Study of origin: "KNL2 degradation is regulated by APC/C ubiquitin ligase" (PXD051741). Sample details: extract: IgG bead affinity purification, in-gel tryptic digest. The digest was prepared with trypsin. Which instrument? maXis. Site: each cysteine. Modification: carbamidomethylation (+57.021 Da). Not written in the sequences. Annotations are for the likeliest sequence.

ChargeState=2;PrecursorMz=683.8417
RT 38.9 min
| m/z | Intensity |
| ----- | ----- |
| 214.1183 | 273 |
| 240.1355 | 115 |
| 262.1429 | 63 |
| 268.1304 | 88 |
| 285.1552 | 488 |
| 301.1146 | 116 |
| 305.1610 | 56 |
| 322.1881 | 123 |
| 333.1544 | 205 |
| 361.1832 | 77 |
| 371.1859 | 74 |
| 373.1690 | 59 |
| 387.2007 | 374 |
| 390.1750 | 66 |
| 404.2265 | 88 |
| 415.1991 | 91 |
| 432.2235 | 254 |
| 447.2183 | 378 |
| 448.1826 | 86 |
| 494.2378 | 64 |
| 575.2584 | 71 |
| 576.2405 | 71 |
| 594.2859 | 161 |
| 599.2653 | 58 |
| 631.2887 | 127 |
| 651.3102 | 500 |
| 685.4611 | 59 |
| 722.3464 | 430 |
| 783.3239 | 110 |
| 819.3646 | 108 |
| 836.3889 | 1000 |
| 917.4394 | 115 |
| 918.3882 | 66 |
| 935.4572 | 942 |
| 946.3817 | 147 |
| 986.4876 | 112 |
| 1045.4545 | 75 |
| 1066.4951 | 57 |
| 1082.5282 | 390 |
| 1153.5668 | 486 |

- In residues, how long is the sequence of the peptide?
  The peptide has 13 residues.

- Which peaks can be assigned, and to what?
  214.12 -> b2; 262.14 -> y2; 268.13 -> b3-NH3; 285.16 -> b3; 301.11 -> int GQD; 333.15 -> int NAF; 373.17 -> y3-NH3; 390.18 -> int NAGF; 404.23 -> a4; 415.20 -> b4-NH3; 432.22 -> b4; 447.22 -> y4; 448.18 -> int FGQD; 594.29 -> y5; 651.31 -> y6; 722.35 -> y7; 819.36 -> y8-NH3; 836.39 -> y8; 917.44 -> y9-H2O; 935.46 -> y9; 1082.53 -> y10; 1153.57 -> y11

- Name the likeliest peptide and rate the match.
  VNAFVNAGFGQDK (confidence 0.99)

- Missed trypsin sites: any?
  Zero.